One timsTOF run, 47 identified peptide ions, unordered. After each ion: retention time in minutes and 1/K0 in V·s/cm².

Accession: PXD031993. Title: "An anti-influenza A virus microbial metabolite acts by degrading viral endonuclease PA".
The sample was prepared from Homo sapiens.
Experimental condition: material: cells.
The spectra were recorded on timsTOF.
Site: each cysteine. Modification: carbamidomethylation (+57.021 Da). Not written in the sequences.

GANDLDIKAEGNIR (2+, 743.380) RT 59.0 min; 1/K0 = 1.034
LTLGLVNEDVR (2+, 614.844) RT 51.0 min; 1/K0 = 0.951
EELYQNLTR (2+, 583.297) RT 30.4 min; 1/K0 = 0.906
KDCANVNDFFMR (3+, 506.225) RT 40.7 min; 1/K0 = 0.765
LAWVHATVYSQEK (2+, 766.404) RT 34.8 min; 1/K0 = 1.074
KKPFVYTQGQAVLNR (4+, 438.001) RT 23.8 min; 1/K0 = 0.785
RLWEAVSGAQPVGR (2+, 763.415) RT 31.7 min; 1/K0 = 1.039
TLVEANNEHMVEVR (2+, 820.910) RT 27.0 min; 1/K0 = 1.110
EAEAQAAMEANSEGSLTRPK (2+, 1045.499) RT 22.7 min; 1/K0 = 1.327
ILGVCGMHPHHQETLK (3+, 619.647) RT 16.8 min; 1/K0 = 0.914
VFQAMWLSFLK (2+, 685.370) RT 86.4 min; 1/K0 = 0.977
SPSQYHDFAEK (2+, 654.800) RT 11.5 min; 1/K0 = 0.968
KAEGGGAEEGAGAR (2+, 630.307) RT 5.6 min; 1/K0 = 0.926
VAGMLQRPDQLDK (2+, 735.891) RT 25.8 min; 1/K0 = 1.044
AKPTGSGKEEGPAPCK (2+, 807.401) RT 6.5 min; 1/K0 = 1.047
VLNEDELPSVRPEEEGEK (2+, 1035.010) RT 34.4 min; 1/K0 = 1.192
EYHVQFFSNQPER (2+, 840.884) RT 37.4 min; 1/K0 = 1.072
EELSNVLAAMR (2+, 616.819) RT 58.6 min; 1/K0 = 0.923
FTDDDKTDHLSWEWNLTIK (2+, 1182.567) RT 62.6 min; 1/K0 = 1.272
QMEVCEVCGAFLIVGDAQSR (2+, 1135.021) RT 71.7 min; 1/K0 = 1.262
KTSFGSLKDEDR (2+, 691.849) RT 9.7 min; 1/K0 = 0.981
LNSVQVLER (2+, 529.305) RT 29.1 min; 1/K0 = 0.861
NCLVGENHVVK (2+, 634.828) RT 13.8 min; 1/K0 = 0.968
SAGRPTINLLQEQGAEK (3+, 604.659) RT 32.6 min; 1/K0 = 0.841
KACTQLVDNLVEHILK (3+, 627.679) RT 67.3 min; 1/K0 = 0.903
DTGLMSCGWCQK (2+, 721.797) RT 38.6 min; 1/K0 = 0.985
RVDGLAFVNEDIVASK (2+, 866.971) RT 52.5 min; 1/K0 = 1.117
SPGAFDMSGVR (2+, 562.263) RT 33.0 min; 1/K0 = 0.875
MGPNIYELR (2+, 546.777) RT 42.6 min; 1/K0 = 0.872
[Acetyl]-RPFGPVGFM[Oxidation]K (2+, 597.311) RT 34.0 min; 1/K0 = 0.944
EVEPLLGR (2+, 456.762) RT 31.5 min; 1/K0 = 0.795
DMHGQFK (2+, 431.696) RT 8.0 min; 1/K0 = 0.790
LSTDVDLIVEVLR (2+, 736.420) RT 83.6 min; 1/K0 = 1.012
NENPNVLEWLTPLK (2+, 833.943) RT 81.7 min; 1/K0 = 1.084
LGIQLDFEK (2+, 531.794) RT 56.1 min; 1/K0 = 0.880
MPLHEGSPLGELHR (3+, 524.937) RT 29.8 min; 1/K0 = 0.831
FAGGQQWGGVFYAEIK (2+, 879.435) RT 67.6 min; 1/K0 = 1.116
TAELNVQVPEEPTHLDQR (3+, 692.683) RT 40.8 min; 1/K0 = 0.933
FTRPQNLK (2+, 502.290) RT 9.9 min; 1/K0 = 0.877
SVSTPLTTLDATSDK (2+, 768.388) RT 41.9 min; 1/K0 = 1.039
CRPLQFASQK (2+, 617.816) RT 15.5 min; 1/K0 = 0.923
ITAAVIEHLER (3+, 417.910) RT 37.2 min; 1/K0 = 0.791
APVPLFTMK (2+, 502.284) RT 54.3 min; 1/K0 = 0.850
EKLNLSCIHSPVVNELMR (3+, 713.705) RT 54.5 min; 1/K0 = 0.891
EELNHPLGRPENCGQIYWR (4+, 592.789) RT 34.6 min; 1/K0 = 0.900
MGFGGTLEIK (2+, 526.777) RT 48.3 min; 1/K0 = 0.882
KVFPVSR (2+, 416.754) RT 12.5 min; 1/K0 = 0.790